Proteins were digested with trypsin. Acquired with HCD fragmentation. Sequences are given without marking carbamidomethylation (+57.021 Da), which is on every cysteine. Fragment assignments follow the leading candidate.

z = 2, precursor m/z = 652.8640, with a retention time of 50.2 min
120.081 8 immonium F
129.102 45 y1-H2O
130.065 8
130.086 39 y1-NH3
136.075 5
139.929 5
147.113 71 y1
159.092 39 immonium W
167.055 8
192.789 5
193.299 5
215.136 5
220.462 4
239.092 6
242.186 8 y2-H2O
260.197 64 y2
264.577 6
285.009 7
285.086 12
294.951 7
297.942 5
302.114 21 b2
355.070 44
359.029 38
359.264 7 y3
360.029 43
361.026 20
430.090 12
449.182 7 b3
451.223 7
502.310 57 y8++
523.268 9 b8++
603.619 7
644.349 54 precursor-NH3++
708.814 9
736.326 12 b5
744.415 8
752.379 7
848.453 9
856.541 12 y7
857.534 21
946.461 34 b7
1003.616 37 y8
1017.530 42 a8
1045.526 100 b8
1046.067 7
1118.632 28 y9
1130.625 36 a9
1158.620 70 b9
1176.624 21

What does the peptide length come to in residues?
Length: 10 residues.

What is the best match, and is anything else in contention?
WDFMRPIVLK (firm)